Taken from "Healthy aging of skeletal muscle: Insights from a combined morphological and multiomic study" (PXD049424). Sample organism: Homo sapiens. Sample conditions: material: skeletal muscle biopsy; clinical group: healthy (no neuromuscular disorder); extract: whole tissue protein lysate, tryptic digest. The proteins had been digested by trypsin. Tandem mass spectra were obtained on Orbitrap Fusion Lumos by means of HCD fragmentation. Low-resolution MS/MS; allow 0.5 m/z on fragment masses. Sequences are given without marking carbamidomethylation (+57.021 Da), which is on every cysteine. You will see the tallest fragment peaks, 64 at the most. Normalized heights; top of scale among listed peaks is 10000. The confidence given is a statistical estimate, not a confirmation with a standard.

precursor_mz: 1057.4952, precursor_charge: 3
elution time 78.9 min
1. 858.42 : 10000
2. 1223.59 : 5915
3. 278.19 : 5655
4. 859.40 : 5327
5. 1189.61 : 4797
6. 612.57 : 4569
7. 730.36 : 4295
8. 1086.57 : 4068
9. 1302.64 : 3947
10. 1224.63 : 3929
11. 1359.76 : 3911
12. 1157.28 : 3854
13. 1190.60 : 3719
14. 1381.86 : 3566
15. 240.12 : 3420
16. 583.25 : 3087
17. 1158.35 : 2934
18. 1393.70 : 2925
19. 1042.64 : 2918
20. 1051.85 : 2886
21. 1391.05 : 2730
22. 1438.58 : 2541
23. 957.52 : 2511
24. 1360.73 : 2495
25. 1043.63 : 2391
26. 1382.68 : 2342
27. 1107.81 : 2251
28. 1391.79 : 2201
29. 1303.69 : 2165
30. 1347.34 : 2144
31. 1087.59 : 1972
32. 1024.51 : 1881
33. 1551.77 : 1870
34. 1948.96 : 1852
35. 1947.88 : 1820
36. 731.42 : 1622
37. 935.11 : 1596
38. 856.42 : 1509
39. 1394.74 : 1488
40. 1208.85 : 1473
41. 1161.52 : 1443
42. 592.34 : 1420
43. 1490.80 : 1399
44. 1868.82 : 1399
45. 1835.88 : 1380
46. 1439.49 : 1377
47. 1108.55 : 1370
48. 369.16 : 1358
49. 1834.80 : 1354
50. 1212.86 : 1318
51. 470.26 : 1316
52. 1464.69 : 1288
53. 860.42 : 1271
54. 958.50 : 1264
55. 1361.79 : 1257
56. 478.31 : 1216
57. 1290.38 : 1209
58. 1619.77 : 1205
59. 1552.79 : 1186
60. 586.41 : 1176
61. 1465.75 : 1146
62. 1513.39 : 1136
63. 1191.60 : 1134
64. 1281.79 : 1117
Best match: CPE[Dehydrated]TLFQPSFIGMESAGIHETTYNSIMK
Confidence: toss-up
Other contenders: CPET[Dehydrated]LFQPSFIGMESAGIHETTYNSIMK [long shot]
Ion assignments (top candidate): 278.19 y2; 478.31 y4; 592.34 y5; 856.42 y7; 957.52 y8; 1086.57 y9; 1223.59 y10; 612.57 y10²⁺; 1393.70 y12; 1464.69 y13; 1551.77 y14; 1868.82 y17; 1108.55 y20²⁺; 1157.28 y21²⁺; 369.16 b3; 470.26 b4; 583.25 b5; 730.36 b6; 858.42 b7; 1042.64 b9; 1189.61 b10; 1302.64 b11; 1359.76 b12; 1490.80 b13; 1619.77 b14; 1834.80 b17; 1947.88 b18; 1107.81 b20²⁺; 1208.85 b22²⁺; 1290.38 b23²⁺; 1347.34 b24²⁺; 1391.05 b25²⁺; 240.12 b2-H2O; 1024.51 b9-H2O; 1381.86 b25-H2O²⁺; 935.11 y17²⁺ or y25³⁺; 1051.85 precursor-H2O³⁺; 731.42 b6 iso1; 859.40 b7 iso1; 958.50 y8 iso1; 1043.63 b9 iso1; 1087.59 y9 iso1; 1190.60 b10 iso1; 1224.63 y10 iso1; 1303.69 b11 iso1; 1360.73 b12 iso1; 1394.74 y12 iso1; 1465.75 y13 iso1; 1552.79 y14 iso1; 1835.88 b17 iso1; 1948.96 b18 iso1